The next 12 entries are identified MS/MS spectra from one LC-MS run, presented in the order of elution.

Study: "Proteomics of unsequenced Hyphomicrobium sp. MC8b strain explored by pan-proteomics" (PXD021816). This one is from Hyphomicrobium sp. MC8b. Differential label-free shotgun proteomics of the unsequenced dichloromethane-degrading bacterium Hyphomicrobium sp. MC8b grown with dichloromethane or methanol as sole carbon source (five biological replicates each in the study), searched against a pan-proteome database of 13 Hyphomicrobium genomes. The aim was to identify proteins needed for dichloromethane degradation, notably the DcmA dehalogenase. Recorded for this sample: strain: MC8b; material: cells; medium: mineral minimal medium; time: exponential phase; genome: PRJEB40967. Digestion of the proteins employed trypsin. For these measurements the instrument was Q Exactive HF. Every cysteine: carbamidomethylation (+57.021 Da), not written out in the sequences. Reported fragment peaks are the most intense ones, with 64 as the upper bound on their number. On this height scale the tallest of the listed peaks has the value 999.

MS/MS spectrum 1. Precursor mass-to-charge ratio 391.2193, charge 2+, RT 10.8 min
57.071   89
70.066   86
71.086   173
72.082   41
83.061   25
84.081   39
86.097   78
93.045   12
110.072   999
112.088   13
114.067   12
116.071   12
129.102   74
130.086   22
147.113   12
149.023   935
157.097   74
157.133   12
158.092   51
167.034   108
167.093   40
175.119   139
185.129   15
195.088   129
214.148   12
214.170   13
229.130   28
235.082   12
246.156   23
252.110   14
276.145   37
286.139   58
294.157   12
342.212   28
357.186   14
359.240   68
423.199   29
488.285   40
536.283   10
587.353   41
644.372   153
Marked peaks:
72.082,imm V
86.097,imm L/I
110.072,imm H
112.088,imm R-NH3
129.102,int. GV-CO
157.097,int. GV
157.133,int. LA-CO
158.092,y1-NH3
167.093,a2
175.119,y1
185.129,int. LA
195.088,b2
229.130,y2-NH3
246.156,y2
276.145,b3-H2O
286.139,int. GVE
294.157,b3
342.212,y3-NH3
359.240,y3
423.199,b4
488.285,y4
536.283,b5
587.353,y5
644.372,y6
Possible peptides: {"HGVELAR": 0.99}
Formula: C33H56N12O10; Order taken from the database: none

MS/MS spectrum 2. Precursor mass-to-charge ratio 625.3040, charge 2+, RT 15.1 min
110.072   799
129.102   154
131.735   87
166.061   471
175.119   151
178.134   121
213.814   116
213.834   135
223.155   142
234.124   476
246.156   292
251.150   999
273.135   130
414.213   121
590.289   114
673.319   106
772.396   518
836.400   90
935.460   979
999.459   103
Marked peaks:
110.072,imm H
175.119,y1
223.155,a2
246.156,y2
251.150,b2
414.213,b3
590.289,y5
772.396,y7-CH4SO
836.400,y7
935.460,y8-CH4SO
999.459,y8
Possible peptides: {"LHYVM(+15.99)TNEAR": 0.99}
Formula: C53H84N16O17S; Order taken from the database: L1-H2, V4-M5, T6-E8

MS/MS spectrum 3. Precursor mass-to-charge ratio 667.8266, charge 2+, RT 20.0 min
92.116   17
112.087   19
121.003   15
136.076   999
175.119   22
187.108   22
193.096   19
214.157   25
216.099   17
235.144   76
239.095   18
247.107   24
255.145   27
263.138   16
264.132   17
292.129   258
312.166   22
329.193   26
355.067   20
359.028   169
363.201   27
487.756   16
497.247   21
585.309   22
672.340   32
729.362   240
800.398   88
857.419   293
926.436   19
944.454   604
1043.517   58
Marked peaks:
112.087,imm R-NH3
136.076,imm Y
175.119,y1
187.108,int. VS
216.099,int. GTG
235.144,int. YV-CO
255.145,y2-NH3
263.138,int. YV
264.132,a3
292.129,b3
312.166,y3-NH3
329.193,y3
497.247,y5-NH3
585.309,y6
800.398,y9
857.419,y10
926.436,y11-H2O
944.454,y11
1043.517,y12
Possible peptides: {"AGYVSGTGGANAGPR": 0.99}
Formula: C55H87N19O20; Order taken from the database: A1-Y3, T7-G9, A10-A12, G13-P14

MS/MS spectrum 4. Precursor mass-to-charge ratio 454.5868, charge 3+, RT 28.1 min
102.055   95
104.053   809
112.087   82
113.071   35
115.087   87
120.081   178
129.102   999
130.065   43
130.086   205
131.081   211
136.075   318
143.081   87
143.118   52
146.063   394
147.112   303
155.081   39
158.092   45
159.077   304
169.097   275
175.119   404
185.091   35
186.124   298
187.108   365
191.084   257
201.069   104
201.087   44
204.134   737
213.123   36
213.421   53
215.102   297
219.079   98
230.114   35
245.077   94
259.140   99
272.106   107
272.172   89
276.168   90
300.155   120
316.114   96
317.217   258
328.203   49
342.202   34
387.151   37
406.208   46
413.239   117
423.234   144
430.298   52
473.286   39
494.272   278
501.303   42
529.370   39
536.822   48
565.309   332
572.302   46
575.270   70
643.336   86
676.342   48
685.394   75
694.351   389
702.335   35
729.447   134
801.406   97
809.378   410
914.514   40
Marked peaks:
102.055,imm E
104.053,imm M
129.102,y1-H2O
130.086,y1-NH3
147.112,y1
186.124,y2-H2O
187.108,y2-NH3
191.084,a2
201.069,b2-H2O
204.134,y2
219.079,b2
230.114,int. SAA
272.106,b3-H2O
300.155,int. AEV
317.217,y3
342.202,int. EVI
413.239,int. AEVI
430.298,y4
501.303,y10 2+
529.370,y5
536.822,y11 2+
729.447,y7
Possible peptides: {"MSAASGKAEVIIGK": 0.99}
Formula: C58H104N16O19S; Order taken from the database: M1-S2, S5-K7, A8-E9

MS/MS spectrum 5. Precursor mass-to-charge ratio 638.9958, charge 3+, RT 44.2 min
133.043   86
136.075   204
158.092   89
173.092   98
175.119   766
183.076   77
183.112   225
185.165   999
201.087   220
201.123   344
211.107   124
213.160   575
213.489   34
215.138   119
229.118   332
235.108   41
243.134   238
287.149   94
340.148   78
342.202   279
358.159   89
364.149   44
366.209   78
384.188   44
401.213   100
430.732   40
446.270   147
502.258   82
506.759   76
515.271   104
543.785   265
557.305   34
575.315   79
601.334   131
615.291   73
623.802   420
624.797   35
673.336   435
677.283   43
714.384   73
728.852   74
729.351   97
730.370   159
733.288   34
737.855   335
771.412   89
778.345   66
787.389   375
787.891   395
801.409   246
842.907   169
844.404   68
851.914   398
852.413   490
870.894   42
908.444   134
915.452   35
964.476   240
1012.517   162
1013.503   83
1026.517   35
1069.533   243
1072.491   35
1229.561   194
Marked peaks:
133.043,imm C(cam)
158.092,y1-NH3
175.119,y1
185.165,a2
201.123,int. EV-CO
211.107,int. EV-H2O
213.160,b2
215.138,int. LE-CO
229.118,int. EV
243.134,int. LE
340.148,int. EVE-H2O
342.202,b3
358.159,int. EVE
366.209,y6 2+
446.270,y4
506.759,y10-NH3 2+
515.271,y10 2+
543.785,y11 2+
557.305,y5-H2O
575.315,y5
615.291,y12-NH3 2+
623.802,y12 2+
673.336,y13 2+
714.384,y6-NH3
728.852,y14-H2O 2+
729.351,y14-NH3 2+
737.855,y14 2+
771.412,y7-NH3
787.389,y15 2+
787.891,y15 2+ iso1
842.907,y16-H2O 2+
851.914,y16 2+
852.413,y16 2+ iso1
908.444,y17 2+
1012.517,y10-NH3
1069.533,y11-NH3
1229.561,y12-NH3
Possible peptides: {"VLEVEVCGPGSGRESALR": 0.99}
Formula: C79H135N25O28S; Order taken from the database: P9-G12, S15-L17

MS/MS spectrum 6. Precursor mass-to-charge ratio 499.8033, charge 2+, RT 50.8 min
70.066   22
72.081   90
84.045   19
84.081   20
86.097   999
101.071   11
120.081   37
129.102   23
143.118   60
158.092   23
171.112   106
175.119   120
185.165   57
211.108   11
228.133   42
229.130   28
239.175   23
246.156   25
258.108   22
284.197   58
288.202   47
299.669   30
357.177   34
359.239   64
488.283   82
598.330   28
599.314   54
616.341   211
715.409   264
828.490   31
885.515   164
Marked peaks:
86.097,imm L/I
143.118,a2
158.092,y1-NH3
171.112,b2
175.119,y1
229.130,y2-NH3
246.156,y2
284.197,b3
357.177,int. GLDA
359.239,y3
715.409,y7
828.490,y8
885.515,y9
Possible peptides: {"LGLDAIGIAR": 0.99}
Formula: C44H79N13O13; Order taken from the database: D4-G7

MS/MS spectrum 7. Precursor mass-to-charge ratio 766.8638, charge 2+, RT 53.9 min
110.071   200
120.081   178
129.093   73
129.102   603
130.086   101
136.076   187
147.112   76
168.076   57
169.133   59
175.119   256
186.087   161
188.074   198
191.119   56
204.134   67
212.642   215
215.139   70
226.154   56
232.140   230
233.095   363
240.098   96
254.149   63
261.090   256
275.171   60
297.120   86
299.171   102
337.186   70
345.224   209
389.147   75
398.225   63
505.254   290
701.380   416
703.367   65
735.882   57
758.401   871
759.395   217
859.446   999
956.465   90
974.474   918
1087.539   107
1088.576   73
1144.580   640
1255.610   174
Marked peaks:
175.119,y1
186.087,int. QG
232.140,y2
233.095,a2
254.149,int. GPV
261.090,b2
299.171,int. QGL
345.224,y3
389.147,b3
505.254,y4
701.380,y6
758.401,y7
859.446,y8
956.465,y9-H2O
974.474,y9
1144.580,y11
1255.610,y12-NH3
Possible peptides: {"MEQGLDTGPVCLGR": 0.99}
Formula: C62H105N19O22S2; Order taken from the database: M1-E2, G4-L5, P9-V10

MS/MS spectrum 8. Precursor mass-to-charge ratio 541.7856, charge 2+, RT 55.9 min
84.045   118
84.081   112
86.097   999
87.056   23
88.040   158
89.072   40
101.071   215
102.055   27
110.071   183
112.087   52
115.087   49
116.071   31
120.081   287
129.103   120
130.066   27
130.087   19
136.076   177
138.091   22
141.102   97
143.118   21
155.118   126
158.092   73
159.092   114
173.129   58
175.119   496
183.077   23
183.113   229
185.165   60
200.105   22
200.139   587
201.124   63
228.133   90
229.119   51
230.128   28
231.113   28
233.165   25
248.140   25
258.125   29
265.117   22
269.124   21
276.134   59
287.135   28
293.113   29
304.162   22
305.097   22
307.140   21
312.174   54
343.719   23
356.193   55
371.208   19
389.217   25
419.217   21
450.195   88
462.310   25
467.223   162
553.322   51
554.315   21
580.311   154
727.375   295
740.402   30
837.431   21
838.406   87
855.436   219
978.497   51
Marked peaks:
84.045,imm E-H2O
86.097,imm L/I
87.056,a1
101.071,imm Q
102.055,imm E
112.087,imm R-NH3
120.081,imm F
136.076,imm Y
158.092,y1-NH3
175.119,y1
200.139,a2
228.133,b2
248.140,int. QF-CO
265.117,int. YE-CO
276.134,int. QF
287.135,y2-NH3
293.113,int. YE
304.162,y2
356.193,b3
389.217,int. LQF
419.217,y6-H2O 2+
450.195,y3-NH3
467.223,y3
580.311,y4
727.375,y5
837.431,y6-H2O
838.406,y6-NH3
855.436,y6
Possible peptides: {"NLQFIYER": 0.99}
Formula: C50H75N13O14; Order taken from the database: N1-L2

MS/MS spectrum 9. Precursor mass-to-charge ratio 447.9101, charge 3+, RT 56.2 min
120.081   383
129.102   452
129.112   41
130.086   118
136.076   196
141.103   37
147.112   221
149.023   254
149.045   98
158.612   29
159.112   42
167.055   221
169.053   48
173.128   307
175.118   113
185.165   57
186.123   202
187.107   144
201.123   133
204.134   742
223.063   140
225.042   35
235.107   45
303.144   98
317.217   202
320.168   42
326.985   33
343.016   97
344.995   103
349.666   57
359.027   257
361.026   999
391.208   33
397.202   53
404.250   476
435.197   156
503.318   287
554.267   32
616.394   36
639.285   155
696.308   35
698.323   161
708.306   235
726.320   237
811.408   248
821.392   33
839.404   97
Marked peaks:
120.081,imm F
129.102,y1-H2O
129.112,imm R
130.086,y1-NH3
136.076,imm Y
147.112,y1
159.112,y3 2+
173.128,int. SL-CO
186.123,y2-H2O
187.107,y2-NH3
201.123,int. SL
204.134,y2
303.144,b2-NH3
317.217,y3
320.168,b2
404.250,y4
435.197,b3
503.318,y5
616.394,y6
639.285,b5
698.323,a6
708.306,b6-H2O
726.320,b6
811.408,a7
821.392,b7-H2O
839.404,b7
Possible peptides: {"YRDFGSLVSLGK": 0.99}
Formula: C61H96N16O18; Order taken from the database: Y1-R2, F4-G5

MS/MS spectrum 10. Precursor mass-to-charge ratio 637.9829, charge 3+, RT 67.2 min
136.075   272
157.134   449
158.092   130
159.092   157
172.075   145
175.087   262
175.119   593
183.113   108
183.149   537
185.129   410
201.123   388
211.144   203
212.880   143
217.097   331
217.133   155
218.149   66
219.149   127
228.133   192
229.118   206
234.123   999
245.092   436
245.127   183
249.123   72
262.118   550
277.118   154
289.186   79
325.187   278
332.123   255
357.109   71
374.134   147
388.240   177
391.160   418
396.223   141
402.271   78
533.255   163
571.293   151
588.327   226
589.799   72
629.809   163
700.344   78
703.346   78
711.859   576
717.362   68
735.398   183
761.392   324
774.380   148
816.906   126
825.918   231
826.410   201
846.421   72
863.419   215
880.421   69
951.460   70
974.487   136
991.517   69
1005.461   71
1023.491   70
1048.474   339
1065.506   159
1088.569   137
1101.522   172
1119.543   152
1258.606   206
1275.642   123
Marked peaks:
136.075,imm Y
158.092,y1-NH3
175.119,y1
183.149,int. PI-CO
201.123,int. EV-CO
211.144,int. PI
217.133,int. FP-CO
228.133,int. IN
229.118,int. EV
234.123,a2
245.092,b2-NH3
245.127,int. FP
249.123,int. FE-CO
262.118,b2
277.118,int. FE
325.187,int. PIN
374.134,b3-NH3
388.240,y3
391.160,b3
396.223,int. PINA
533.255,y9 2+
571.293,y5-NH3
589.799,y10 2+
629.809,y11-NH3 2+
703.346,y12-NH3 2+
711.859,y12 2+
717.362,y6
761.392,y13 2+
816.906,y14-H2O 2+
825.918,y14 2+
880.421,y7
951.460,y8
1048.474,y9-NH3
1065.506,y9
1258.606,y11-NH3
1275.642,y11
Possible peptides: {"NFEVFPINAYEAEGRR": 0.99}
Formula: C86H126N24O26; Order taken from the database: N1-F2, E11-E13, G14-R15

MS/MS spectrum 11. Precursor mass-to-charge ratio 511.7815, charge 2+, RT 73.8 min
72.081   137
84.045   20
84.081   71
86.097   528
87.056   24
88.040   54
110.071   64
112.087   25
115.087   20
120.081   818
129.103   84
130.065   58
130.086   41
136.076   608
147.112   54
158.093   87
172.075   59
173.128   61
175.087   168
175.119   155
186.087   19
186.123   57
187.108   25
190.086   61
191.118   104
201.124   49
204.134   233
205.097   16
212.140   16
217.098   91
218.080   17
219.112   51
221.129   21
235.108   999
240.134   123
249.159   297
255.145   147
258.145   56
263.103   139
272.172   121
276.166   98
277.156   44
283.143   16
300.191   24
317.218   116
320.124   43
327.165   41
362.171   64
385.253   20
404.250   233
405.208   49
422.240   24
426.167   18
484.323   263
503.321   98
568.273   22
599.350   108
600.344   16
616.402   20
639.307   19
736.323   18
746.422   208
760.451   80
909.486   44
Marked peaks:
72.081,imm V
84.081,imm K-NH3
86.097,imm L/I
88.040,a1
120.081,imm F
129.103,y1-H2O
130.086,y1-NH3
147.112,y1
173.128,int. SL-CO
186.123,y2-H2O
187.108,y2-NH3
201.124,int. SL
204.134,y2
205.097,int. FG
235.108,a2
240.134,int. GSL-H2O
258.145,int. GSL
263.103,b2
300.191,y3-NH3
317.218,y3
320.124,b3
404.250,y4
503.321,y5
616.402,y6
760.451,y8
Possible peptides: {"DFGSLVSLGK": 0.99}
Formula: C46H75N11O15; Order taken from the database: D1-F2
Probable second peptide in the scan: LYFDVIPR/2 at m/z 511.79, with y1 175.119, y2 272.172, b2 277.156, y3 385.253, y4 484.323, y5 599.350, y6 746.422, y7 909.486

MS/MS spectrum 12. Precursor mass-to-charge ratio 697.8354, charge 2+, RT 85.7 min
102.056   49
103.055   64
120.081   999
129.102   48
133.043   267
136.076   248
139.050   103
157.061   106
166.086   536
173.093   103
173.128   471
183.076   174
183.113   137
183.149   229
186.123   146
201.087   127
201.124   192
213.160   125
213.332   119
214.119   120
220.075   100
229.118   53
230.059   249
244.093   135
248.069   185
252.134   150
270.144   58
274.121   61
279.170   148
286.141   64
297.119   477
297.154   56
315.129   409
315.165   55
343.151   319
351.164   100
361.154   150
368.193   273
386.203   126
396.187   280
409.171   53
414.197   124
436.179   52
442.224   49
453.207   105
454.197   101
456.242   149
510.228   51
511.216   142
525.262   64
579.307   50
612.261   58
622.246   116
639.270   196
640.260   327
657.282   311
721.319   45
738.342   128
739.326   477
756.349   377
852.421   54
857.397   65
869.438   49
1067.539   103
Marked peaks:
102.056,a1
120.081,imm F
133.043,imm C(cam)
166.086,y1
173.093,a2
173.128,int. SI-CO
183.076,b2-H2O
183.113,int. SI-H2O
186.123,int. NV-CO
201.087,b2
201.124,int. SI
213.160,int. VI
214.119,int. NV
220.075,int. CS-CO
229.118,int. EV
230.059,int. CS-H2O
244.093,int. GGE
248.069,int. CS
274.121,int. IC
279.170,y2
286.141,int. GEV
297.119,b3-H2O
315.129,b3
361.154,int. ICS
386.203,a4
396.187,b4-H2O
414.197,b4
453.207,b5-H2O
454.197,b5-NH3
510.228,b6-H2O
511.216,b6-NH3
639.270,b7-H2O
640.260,b7-NH3
657.282,b7
738.342,b8-H2O
739.326,b8-NH3
756.349,b8
869.438,b9
Possible peptides: {"EANVGGEVICSIF": 0.99}
Formula: C60H95N15O21S; Order taken from the database: E1-A2, G5-E7, C10-S11